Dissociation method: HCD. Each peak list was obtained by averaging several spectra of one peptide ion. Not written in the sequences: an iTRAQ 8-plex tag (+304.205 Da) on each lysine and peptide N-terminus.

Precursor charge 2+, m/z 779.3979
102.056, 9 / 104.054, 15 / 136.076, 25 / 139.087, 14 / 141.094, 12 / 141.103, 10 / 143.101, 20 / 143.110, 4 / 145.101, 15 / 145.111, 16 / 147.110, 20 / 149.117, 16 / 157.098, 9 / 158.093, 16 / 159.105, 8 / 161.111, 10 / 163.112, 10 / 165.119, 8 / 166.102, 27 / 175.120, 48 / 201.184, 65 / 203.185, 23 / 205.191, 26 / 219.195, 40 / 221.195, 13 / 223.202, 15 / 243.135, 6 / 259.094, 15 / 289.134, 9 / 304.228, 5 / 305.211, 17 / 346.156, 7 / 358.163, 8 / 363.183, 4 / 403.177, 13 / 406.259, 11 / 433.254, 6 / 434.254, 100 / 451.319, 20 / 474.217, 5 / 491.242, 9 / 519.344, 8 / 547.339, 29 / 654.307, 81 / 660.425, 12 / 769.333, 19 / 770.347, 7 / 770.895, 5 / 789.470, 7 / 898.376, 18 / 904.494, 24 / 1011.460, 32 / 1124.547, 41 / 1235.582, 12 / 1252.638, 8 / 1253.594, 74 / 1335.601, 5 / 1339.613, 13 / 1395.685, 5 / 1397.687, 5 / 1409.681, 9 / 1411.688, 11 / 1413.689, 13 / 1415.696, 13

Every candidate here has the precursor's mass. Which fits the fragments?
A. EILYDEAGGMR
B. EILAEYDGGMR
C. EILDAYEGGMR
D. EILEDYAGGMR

Answer: D
Count of matched b and y ions: 10 for A, 9 for B, 9 for C and 14 for D.

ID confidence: 0.99
Labelled peaks: 102.06: Imm-E, 104.05: Imm-M, 136.08: Imm-Y, 158.09: y1-NH3, 175.12: y1, 243.14: internal LE, 289.13: y2-NH3, 305.21: cleaved tag, 346.16: y3-NH3, 358.16: internal LED, 363.18: y3, 403.18: y4-NH3, 406.26: a1, 434.25: b1, 474.22: y5-NH3, 491.24: y5, 519.34: a2, 547.34: b2, 654.31: y6, 660.43: b3, 769.33: y7, 770.35: y7 iso1, 770.90: prec-NH3^2+, 789.47: b4, 898.38: y8, 904.49: b5, 1011.46: y9, 1124.55: y10, 1252.64: b9